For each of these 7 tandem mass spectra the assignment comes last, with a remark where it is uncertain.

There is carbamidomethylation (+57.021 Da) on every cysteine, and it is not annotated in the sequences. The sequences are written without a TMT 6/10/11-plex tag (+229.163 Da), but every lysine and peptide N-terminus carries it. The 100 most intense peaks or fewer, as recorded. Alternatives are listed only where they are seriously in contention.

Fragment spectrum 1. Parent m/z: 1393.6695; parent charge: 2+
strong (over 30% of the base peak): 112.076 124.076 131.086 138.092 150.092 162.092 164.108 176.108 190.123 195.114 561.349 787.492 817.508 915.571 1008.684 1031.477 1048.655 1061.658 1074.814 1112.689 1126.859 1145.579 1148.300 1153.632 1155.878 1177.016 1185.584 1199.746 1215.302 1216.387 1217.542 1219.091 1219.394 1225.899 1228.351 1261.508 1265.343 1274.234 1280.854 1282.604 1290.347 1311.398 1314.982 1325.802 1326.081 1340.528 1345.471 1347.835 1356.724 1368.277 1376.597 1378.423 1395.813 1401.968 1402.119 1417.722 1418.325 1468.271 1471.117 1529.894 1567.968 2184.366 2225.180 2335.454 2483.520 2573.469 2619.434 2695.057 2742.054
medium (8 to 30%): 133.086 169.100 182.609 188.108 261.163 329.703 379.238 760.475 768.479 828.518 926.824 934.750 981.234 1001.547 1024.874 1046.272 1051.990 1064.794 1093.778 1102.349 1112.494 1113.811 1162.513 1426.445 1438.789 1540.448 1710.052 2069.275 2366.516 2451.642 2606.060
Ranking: unknown

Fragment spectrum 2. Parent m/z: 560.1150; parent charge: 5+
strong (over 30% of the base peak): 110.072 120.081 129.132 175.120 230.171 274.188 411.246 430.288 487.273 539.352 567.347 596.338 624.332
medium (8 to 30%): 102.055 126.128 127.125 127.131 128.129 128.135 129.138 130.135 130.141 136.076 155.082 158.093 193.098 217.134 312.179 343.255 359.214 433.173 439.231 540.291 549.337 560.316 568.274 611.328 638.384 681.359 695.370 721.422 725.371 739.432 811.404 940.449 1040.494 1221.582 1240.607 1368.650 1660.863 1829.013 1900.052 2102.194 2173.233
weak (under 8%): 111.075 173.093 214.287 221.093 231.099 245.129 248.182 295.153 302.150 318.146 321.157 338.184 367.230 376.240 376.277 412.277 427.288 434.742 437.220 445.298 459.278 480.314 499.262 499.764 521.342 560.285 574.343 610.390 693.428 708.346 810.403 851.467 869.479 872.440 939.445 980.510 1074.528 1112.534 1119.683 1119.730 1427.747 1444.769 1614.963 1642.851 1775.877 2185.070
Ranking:
* EQHAAELKGKEEELQDVR (confidence 90%)
Labelled peaks: imm(H) 110.072, y2 274.188, y1 175.120, whole tag 230.171, b2 487.273, a3 596.338, b3 624.332, tag reporter 129.132, tag reporter 130.135, tag reporter 127.131, tag reporter 128.129, tag reporter 129.138, tag reporter 126.128, tag reporter 130.141, tag reporter 127.125, imm(E) 102.055, tag reporter 128.135, y14 2102.194, y15 2173.233, b1 359.214, y1-NH3 158.093, b4 695.370, imm(H) M+1 111.075, y4-H2O 499.262, a2 459.278

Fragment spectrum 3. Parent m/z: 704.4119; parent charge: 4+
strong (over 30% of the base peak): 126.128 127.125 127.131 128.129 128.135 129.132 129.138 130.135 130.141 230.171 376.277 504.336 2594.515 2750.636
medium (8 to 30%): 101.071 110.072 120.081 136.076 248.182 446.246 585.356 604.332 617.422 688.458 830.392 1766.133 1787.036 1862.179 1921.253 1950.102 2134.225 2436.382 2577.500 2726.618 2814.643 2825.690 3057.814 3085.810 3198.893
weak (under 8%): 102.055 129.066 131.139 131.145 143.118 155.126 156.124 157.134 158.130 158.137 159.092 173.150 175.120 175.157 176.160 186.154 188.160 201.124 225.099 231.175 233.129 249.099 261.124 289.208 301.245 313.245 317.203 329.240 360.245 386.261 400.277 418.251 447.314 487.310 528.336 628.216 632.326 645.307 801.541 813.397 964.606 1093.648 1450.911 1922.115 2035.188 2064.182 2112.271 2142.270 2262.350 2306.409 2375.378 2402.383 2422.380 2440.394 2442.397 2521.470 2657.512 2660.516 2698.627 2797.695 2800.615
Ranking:
* SEWM[+15.9949]DLKKEYLALQK (confidence 99%)
Labelled peaks: tag reporter 129.132, tag reporter 127.125, tag reporter 127.131, tag reporter 128.129, whole tag 230.171, tag reporter 126.128, tag reporter 129.138, tag reporter 130.135, tag reporter 130.141, y2 504.336, tag reporter 128.135, y1 376.277, y10 1921.253, a3 604.332, b5-CH4SO 830.392, y3 617.422, parent 2814.643, b10-CH4SO 1950.102, b12-CH4SO 2134.225, y4 688.458, b2 446.246, imm(Q) 101.071, imm(Y) 136.076, b9-CH4SO 1787.036, whole tag M+1 231.175, b1 317.203, imm(W) 159.092, y6 964.606, tag reporter 131.139, b14-CH4SO 2375.378, y5 801.541, a2 418.251, imm(E) 102.055, y2-NH3 487.310, b3 632.326, tag reporter 131.145, a1 289.208, y7 1093.648, y8 1450.911

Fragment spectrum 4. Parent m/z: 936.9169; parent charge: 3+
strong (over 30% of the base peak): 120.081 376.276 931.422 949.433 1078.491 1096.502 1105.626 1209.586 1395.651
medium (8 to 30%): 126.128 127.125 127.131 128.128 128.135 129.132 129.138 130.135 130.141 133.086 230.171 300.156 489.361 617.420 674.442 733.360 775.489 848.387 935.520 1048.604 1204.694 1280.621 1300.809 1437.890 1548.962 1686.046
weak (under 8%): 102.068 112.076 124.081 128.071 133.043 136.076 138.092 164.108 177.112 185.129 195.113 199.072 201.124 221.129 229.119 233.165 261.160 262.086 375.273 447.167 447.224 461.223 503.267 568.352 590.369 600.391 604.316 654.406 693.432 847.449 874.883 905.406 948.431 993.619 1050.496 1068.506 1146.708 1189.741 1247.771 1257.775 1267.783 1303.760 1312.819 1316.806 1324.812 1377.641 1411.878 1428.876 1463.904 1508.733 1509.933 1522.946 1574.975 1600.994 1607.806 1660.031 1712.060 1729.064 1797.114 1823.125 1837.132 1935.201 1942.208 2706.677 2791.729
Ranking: unassigned

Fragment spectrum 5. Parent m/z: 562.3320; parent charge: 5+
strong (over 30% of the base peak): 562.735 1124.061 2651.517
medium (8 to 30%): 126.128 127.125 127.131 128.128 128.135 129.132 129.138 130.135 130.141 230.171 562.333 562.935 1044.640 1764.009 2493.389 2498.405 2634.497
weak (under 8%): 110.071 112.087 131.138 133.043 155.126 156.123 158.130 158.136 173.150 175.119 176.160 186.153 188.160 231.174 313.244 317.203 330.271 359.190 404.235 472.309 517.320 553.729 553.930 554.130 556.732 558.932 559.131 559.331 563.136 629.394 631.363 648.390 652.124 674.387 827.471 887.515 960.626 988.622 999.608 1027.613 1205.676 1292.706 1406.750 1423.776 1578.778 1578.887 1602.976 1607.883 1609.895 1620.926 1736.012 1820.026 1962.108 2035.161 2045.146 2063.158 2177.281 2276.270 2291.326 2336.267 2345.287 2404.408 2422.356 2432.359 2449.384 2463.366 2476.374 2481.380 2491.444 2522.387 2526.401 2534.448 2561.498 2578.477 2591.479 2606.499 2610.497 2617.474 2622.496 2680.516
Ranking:
* SSLNKGCSNKPTTVNKR (confidence 90%)
Labelled peaks: tag reporter 129.132, tag reporter 127.125, tag reporter 127.131, tag reporter 126.128, tag reporter 128.128, tag reporter 130.135, tag reporter 129.138, whole tag 230.171, tag reporter 130.141, tag reporter 128.135, b10 1764.009, parent⁵⁺ 562.333, y7 1044.640, y1 175.119, a10 1736.012, y12 1820.026, parent-NH3⁵⁺ M+1 559.131, y3-NH3 629.394, parent-NH3⁵⁺ 558.932, parent-NH3⁵⁺ M+2 559.331, b5 988.622, y16 2491.444, y14 2291.326, b9 1406.750, b13 2063.158, b2 404.235, whole tag M+1 231.174, b3 517.320, b7 1205.676, b12 1962.108, tag reporter 131.138, y10 1602.976, b1 317.203, b13-H2O 2045.146, a13 2035.161, imm(R-NH3) 112.087, b8 1292.706, b15 2276.270, b4 631.363, a5 960.626, y15 2404.408, y13 2177.281, imm(C(cam)) 133.043

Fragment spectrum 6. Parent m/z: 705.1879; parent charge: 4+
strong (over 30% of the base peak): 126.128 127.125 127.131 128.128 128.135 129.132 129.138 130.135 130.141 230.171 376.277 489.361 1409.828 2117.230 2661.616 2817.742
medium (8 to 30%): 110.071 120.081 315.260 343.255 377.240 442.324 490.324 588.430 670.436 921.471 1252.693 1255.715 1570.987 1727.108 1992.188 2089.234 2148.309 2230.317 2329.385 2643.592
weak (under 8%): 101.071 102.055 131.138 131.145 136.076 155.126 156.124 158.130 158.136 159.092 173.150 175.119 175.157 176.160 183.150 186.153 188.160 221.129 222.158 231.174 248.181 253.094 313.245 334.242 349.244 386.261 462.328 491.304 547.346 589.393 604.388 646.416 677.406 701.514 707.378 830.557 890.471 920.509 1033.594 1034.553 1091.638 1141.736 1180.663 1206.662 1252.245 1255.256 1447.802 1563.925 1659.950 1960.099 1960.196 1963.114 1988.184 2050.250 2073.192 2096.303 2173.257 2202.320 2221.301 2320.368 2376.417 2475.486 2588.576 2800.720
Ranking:
* IVLDKNLKDCTELVLK (confidence 99%)
Labelled peaks: whole tag 230.171, tag reporter 129.132, tag reporter 130.135, tag reporter 128.128, tag reporter 130.141, tag reporter 127.125, tag reporter 129.138, tag reporter 127.131, tag reporter 126.128, tag reporter 128.135, parent 2817.742, y1 376.277, y2 489.361, b12 2117.230, b9 1727.108, b1 343.255, b13 2230.317, b4 670.436, y12 2148.309, a1 315.260, a12 2089.234, y3 588.430, b14 2329.385, b2 442.324, y15 2475.486, y4 701.514, whole tag M+1 231.174, y7 1091.638, a13 2202.320, tag reporter 131.138, a11 1960.196, tag reporter 131.145, b6 1141.736, imm(E) 102.055, y9 1563.925, b11 1988.184, y5 830.557, y8 1206.662, y14 2376.417

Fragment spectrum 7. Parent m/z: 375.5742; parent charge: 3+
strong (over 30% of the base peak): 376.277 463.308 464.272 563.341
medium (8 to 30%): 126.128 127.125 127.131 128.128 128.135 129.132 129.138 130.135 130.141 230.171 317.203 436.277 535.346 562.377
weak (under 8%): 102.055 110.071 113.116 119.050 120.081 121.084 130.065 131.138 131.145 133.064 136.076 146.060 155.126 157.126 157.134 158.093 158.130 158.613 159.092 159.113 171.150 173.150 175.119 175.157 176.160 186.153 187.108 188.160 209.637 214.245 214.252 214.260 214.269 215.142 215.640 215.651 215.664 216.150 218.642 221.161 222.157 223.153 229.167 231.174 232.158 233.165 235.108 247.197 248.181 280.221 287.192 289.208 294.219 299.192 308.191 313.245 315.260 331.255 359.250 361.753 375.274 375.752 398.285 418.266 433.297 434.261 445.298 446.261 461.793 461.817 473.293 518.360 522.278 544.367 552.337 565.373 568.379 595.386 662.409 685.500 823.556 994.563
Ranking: none found

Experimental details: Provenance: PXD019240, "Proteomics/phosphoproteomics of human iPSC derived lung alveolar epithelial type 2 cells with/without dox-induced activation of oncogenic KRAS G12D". The sample derives from Homo sapiens. Enzymatic digestion was performed using trypsin. The mass spectrometer used for acquisition was Q Exactive HF-X. Processing: isotope clusters collapsed and converted to charge 1; other peaks left as measured.